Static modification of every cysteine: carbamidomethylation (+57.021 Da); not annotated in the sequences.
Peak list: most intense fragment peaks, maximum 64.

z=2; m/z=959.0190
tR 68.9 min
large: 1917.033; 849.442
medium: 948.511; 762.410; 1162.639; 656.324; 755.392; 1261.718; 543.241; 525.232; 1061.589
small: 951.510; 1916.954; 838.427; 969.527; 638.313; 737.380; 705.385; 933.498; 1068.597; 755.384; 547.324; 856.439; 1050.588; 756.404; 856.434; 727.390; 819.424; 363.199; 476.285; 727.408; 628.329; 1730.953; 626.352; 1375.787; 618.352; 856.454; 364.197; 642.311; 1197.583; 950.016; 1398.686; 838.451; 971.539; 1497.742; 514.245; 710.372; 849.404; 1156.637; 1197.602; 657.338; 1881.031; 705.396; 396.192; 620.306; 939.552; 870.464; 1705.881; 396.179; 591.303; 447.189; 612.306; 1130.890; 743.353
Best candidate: EGLGGEIVTLVSGSAALSTR
Estimated confidence: confident, 99%
Modifications: none; Elemental formula: C81H141N23O30; Mass error: +1.0 ppm; Bonds covered: 13 of 19; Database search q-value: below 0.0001
Fragment annotation:
| m/z | ion |
|---|---|
| 363.199 | y3 |
| 396.192 | b5-H2O |
| 476.285 | y4 |
| 525.232 | b6-H2O |
| 543.241 | b6 |
| 547.324 | y5 |
| 618.352 | y6 |
| 628.329 | a7 |
| 638.313 | b7-H2O |
| 656.324 | b7 |
| 705.385 | y7 |
| 737.380 | b8-H2O |
| 755.392 | b8 |
| 762.410 | y8 |
| 838.427 | b9-H2O |
| 849.442 | y9 |
| 856.439 | b9 |
| 948.511 | y10 |
| 950.016 | parent-H2O 2+ |
| 951.510 | b10-H2O |
| 969.527 | b10 |
| 1050.588 | b11-H2O |
| 1061.589 | y11 |
| 1068.597 | b11 |
| 1162.639 | y12 |
| 1261.718 | y13 |
| 1730.953 | y18 |
| 1917.033 | parent |

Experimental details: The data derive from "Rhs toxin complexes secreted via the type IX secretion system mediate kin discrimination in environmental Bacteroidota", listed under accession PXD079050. Sample source (organism): Chryseobacterium nematophagum. Recorded for this sample: material: culture supernatant (secreted proteins); genotype: wild type; time: overnight culture; extract: TCA precipitation. The protease used was trypsin. Instrument for these spectra: timsTOF HT.